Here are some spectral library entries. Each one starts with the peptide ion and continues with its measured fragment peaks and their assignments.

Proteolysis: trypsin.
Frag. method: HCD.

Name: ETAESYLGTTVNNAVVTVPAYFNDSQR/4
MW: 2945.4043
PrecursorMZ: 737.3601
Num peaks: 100
213.087 51 b2-H2O
214.119 31 internal VN
216.098 42 internal SQ
226.083 46
229.093 67 internal NN
229.118 31
231.097 34 b2
238.118 47
243.109 80
244.093 45
248.140 44
251.102 39 internal SY
262.141 143
266.114 51
282.181 91
283.104 47
283.143 30
284.125 59 b3-H2O
285.155 40 internal NAV
300.130 110 internal NNA
302.135 41 b3
332.162 68 internal PAY
357.177 101
361.209 163
390.211 188 y3
399.198 68 internal VNNA
413.166 90 b4-H2O
426.199 34
443.225 45
465.210 58 y7++
470.260 65
474.293 104
482.188 46
482.241 35
483.220 44
500.187 54
505.234 66 y4
509.234 34
534.222 33
549.254 307 y9++
581.305 58
582.294 35
587.281 48
587.377 62
596.298 40
599.300 38
613.330 39
619.280 221 y5
624.296 35
641.305 39
645.249 64
658.314 55
663.258 72 b6-H2O
681.267 61 b6
692.323 37
693.314 30
708.315 39
710.346 41
711.337 43
716.424 48
726.339 31
726.837 40
728.359 83
731.368 68
749.336 43
766.348 300 y6
771.397 34
776.356 41
777.348 39
779.373 35
794.359 40 b7
794.884 31
795.378 55
805.388 33
823.414 35
830.463 263
841.429 36
868.410 40
878.438 38
910.463 45
911.450 32
918.457 31
925.483 55
929.411 246 y7
934.430 41
943.548 160
1000.449 162 y8
1024.545 32
1035.468 34 b10-H2O
1071.601 47
1080.481 71 y9-NH3
1081.499 35
1097.502 999 y9
1168.618 39
1185.649 150
1196.593 44
1197.579 45
1297.624 100 y11
1371.740 45
1396.697 58 y12
Estimated confidence: 99%

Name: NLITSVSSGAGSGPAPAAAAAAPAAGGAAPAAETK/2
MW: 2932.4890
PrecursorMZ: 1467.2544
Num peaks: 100
228.134 130 b2
240.135 103 internal APA
248.161 41 y2
311.171 80 internal APAA
341.219 209 b3
359.194 51 y3-H2O
369.177 60 internal PAAE
377.204 43 y3
382.212 31 internal PAAAA
384.186 31
396.228 50
442.266 50 b4
448.241 94 y4
453.247 43 internal PAAAAA
479.266 41 internal PAPAAA
493.277 84
496.252 108
497.272 86
511.289 71 b5-H2O
524.285 70
567.283 38
580.314 37
592.344 39
593.333 55
598.320 80 y6-H2O
610.357 157 b6-H2O
616.331 859 y6
616.429 54
621.329 34
628.365 60 b6
654.280 32
672.295 65
676.349 33
680.354 31
687.369 271 y7
692.375 34
709.362 52
735.380 51
749.389 56
751.377 32
758.408 72 y8
766.409 51
797.392 41
815.427 69 y9
841.431 45
842.449 42
864.425 43
872.451 275 y10
877.459 39
893.421 46
894.460 42
913.482 41
925.485 35 y11-H2O
943.491 144 y11
944.481 50
948.491 54
965.481 38 y24-NH3++
983.478 40
987.515 37 b11
1019.507 47
1038.504 42
1056.524 30 b12-H2O
1074.543 39 b12
1075.545 41 b12 isotope
1111.575 999 y13
1168.575 38
1182.614 298 y14
1187.626 38
1195.570 44
1204.543 34
1253.656 214 y15
1281.644 50 b15-H2O
1300.682 45
1324.691 178 y16
1326.672 48
1389.706 34
1395.719 129 y17
1449.671 38
1627.765 108
1628.746 125
1629.786 49
1630.748 41
1634.853 388 y20
1753.796 42
1802.936 152 y22
1804.942 57 b22-H2O
1822.947 63 b22
1859.985 182 y23
1860.960 223
1947.026 66
1947.989 81
2004.044 150 y25
2005.005 208
2075.029 52 y26
2076.065 44
2132.072 56 y27
2219.136 45 y28
2220.094 84
2306.129 98 y29
2728.080 35
Estimated confidence: 99%

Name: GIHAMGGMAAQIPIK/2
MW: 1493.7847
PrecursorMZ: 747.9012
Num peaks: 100
104.053 60 immonium M
105.067 73
110.072 999 immonium H
120.081 175
127.087 37
129.103 261 y1-H2O
130.066 66
130.087 198 y1-NH3
131.082 37
136.076 211
143.118 75 a2
147.113 489 y1
157.061 73
159.092 170
170.060 35
173.129 32
175.119 122
181.108 85 internal HA-CO
183.149 290 internal IP-CO
185.092 40
185.165 107
187.087 42
187.108 49
197.128 42
200.104 39 internal AQ
201.124 67
204.081 36
209.104 214 internal HA
211.144 159 internal IP
216.114 39
244.111 34
253.092 56
260.197 96 y2
271.141 35 internal AAQ
286.155 43
288.135 107
288.170 62
290.162 421 b3-H2O
298.118 125
298.151 51
308.172 774 b3
315.182 42
316.129 355
316.166 103
322.134 52
333.192 739
351.214 99 a4
357.250 813 y3
365.217 49
372.170 34
379.209 442 b4
397.187 94
415.198 216
428.210 75
432.262 209
434.250 37
463.729 58
470.332 133 y4
482.256 52 a5
499.266 32
510.249 113 b5
516.221 67
519.206 38
567.269 52 b6
567.355 36
573.273 33
601.295 45
605.283 35
618.343 58
624.293 49 b7
629.311 64
636.276 37
647.262 53
662.846 193 y13++
669.427 46 y6
696.406 43
700.345 36
718.302 55
729.369 98
740.469 46 y7
755.336 85 b8
760.343 74
817.415 41
820.398 54
826.364 103 b9
831.387 65
855.360 79
897.406 102 b10
914.436 57
921.444 63
928.530 50 y9
968.439 129
985.552 199 y10
991.422 37
1025.465 188 b11
1046.527 67
1116.594 225 y11
1138.538 101 b12
1187.624 184 y12
1281.546 50
Estimated confidence: 99%

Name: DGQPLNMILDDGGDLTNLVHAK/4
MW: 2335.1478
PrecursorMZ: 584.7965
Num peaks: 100
170.093 68
172.072 257
173.056 392 b2
183.113 161
183.149 309 internal PL-CO
185.056 118
186.088 109 internal GQ
187.145 164
190.083 359
199.181 132 internal IL-CO
200.140 80 y2-H2O
201.123 307 y2-NH3
203.067 125 internal DD-CO
209.104 349 internal HA
211.145 210 internal PL
217.137 123
218.096 102 internal NM-CO
218.150 345 y2
227.176 89 internal IL
228.135 151 internal LN
228.171 89
229.119 269 internal LD
230.077 212 internal DGG
231.062 172 internal DD
237.135 87 internal VH
246.091 170 internal NM
266.078 71
283.104 128 b3-H2O
288.083 81 internal DDG
301.115 362 b3
325.187 928 internal PLN
327.094 107
329.185 81 internal LTN
337.199 126 y3-H2O
342.207 124
344.147 111 internal LDD
345.105 309 internal DDGG
350.218 73 internal LVH
355.209 999 y3
359.175 154 internal LNM
369.176 81
398.167 77 b4
413.241 68
428.235 155
430.193 89
442.123 117
448.272 101 y8++
454.279 385 y4
456.228 506 internal PLNM
460.131 184
464.261 84 internal NLVH
511.254 99 b5
524.299 82
526.319 71
541.319 106
555.210 118
562.810 108 y11++
565.310 121
567.363 300 y5
569.315 167 internal PLNMI
571.257 104
573.217 181
573.324 84
580.273 67
591.289 73
608.269 130 b6-NH3
618.355 73
620.320 258 y12++
625.295 480 b6
636.349 133
645.305 112
658.324 85
665.377 77
669.325 85 y13-NH3++
677.835 232 y13++
681.405 456 y6
683.394 170
716.375 69
722.292 75
725.865 79 y14-NH3++
734.372 268 y14++
734.872 277 y14++ isotope
735.391 116
739.311 237 b7-NH3
756.335 532 b7
771.397 73
782.453 943 y7
788.408 81
790.455 124
859.448 99
869.414 93 b8
895.537 346 y8
1010.568 215 y9
1067.585 230 y10
1124.608 238 y11
1141.527 94
1239.631 199 y12
1241.639 75
1336.678 71
1354.662 227 y13
Estimated confidence: 99%

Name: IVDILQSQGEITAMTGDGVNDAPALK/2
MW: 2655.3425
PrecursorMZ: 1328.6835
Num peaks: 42
185.165 101 a2
199.181 80 internal IL-CO
201.124 172 internal DI-CO
204.087 122
204.288 74
213.159 209 b2
216.098 82 internal QS
223.359 82
227.177 94 internal IL
229.118 116 internal DI
242.150 191 internal LQ
245.958 75
260.197 125 y2
328.187 999 b3
331.234 90 y3
342.204 183 internal DIL
355.235 105 internal ILQ
408.292 87
413.276 347 a4
428.288 999 y4
441.271 598 b4
499.323 513 y5
554.358 182 b5
656.364 140
677.103 109
728.402 236 y7
884.486 486 y9
1056.529 284 y11
1157.583 441 y12
1288.622 310 y13
1359.659 362 y14
1460.724 570 y15
1520.753 152
1573.775 192 y16
1574.790 340 y16 isotope
1702.825 145 y17
1759.854 447 y18
1911.955 174 b19-NH3
1974.961 179 y20
1975.945 303
1976.918 255
2085.960 171 y21-NH3
Estimated confidence: 99%